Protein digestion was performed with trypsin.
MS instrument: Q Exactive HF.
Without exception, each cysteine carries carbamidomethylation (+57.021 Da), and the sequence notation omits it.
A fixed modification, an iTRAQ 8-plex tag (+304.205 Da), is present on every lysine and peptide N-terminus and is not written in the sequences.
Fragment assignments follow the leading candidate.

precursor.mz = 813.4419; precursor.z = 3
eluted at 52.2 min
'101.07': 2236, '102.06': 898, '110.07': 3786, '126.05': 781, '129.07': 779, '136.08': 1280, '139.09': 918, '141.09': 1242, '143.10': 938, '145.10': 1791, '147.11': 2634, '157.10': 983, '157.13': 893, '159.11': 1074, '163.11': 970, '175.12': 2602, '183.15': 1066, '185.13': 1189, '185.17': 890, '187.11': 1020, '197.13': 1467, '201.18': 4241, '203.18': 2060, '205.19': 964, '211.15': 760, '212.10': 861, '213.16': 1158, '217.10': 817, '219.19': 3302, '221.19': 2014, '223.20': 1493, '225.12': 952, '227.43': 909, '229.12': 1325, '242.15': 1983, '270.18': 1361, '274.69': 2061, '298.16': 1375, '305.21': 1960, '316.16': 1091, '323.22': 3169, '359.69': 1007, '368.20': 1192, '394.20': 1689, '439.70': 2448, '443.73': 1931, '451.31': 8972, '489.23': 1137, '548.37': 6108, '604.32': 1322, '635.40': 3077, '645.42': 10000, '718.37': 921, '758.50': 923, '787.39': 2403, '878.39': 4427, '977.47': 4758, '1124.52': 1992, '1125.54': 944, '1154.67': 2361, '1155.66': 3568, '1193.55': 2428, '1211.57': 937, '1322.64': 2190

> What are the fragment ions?
y1 +K: 451.31
y2 +P: 548.37
y2(2+): 274.69
y3 +P: 645.42
y3(2+): 323.22
y4 +L: 758.50
b3 +PSD: 604.32
b4 +N: 718.37
b5 +C: 878.39
b6 +V: 977.47
b7 +F: 1124.52
b8 +S: 1211.57
b8-18: 1193.55
imm Q: 101.07
imm E: 102.06
cleaved tag: 305.21

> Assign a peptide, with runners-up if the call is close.
PSDNCVFSVELQLPPK
Confidence: high

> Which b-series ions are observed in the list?
b3, b4, b5, b6, b7 and b8.